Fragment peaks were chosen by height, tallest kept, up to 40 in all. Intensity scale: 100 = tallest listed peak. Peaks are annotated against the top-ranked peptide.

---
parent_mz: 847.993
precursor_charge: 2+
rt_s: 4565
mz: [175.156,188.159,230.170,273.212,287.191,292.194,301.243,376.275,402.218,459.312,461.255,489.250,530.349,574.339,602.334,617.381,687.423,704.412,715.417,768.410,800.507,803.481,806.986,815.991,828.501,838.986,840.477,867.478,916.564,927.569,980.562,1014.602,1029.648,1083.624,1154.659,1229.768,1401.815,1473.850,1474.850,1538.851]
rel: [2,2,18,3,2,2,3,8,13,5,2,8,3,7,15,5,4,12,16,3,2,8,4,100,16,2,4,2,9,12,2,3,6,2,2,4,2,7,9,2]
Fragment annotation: y1 376.275 | y5 768.410 | y6 867.478 | y7 980.562 | b1 287.191 | b2 402.218 | b3 489.250 | b4 602.334 | b5 715.417 | b6 828.501 | b7 927.569 | b8 1014.602 | y2-CH4SO 459.312 | y3-CH4SO 530.349 | y4-CH4SO 617.381 | y5-CH4SO 704.412 | y6-CH4SO 803.481 | y7-CH4SO 916.564 | y8-CH4SO 1029.648 | y10-CH4SO 1229.768 | b9-H2O 1083.624 | b10-H2O 1154.659 | a3 461.255 | a4 574.339 | a5 687.423 | a6 800.507 | prec-CH4SO^2+ 815.991 | prec-H2O^2+ 838.986 | cleaved tag 230.170
Top hit: (tmt)-GDSIILVSSAM(ox)K(tmt) - 99%
Modified residues: a TMT 6/10/11-plex tag on the N-terminus, oxidation on M11 and a TMT 6/10/11-plex tag on K12 | Elemental formula: C68[13C]8H133N15[15N]2O23S | Share of listed intensity explained: 89% | Backbone bonds with an ion: 9 of 11 | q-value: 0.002 | Protein: U6 snRNA-associated Sm-like protein LSm3, putative (PF3D7_0819900, C0H4W2) | Taxon: Plasmodium falciparum | Measured neutral mass: 1693.971 Da | Residues the ladder does not order: S9-M11

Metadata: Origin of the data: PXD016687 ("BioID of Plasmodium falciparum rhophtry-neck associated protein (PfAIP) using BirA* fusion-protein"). Material from Plasmodium falciparum was analysed. Sample details: material: schizont-infected erythrocytes; genotype: PfAIP-2xFKBP-GFP with mCherry-FRB-BirA* ligase; extract: streptavidin enrichment of biotinylated proteins; method: TMT labelling, nanoLC-MS/MS Q Exactive Plus, positive DDA; mixed samples: rapalog-treated and untreated. The peptides come from proteins digested with trypsin.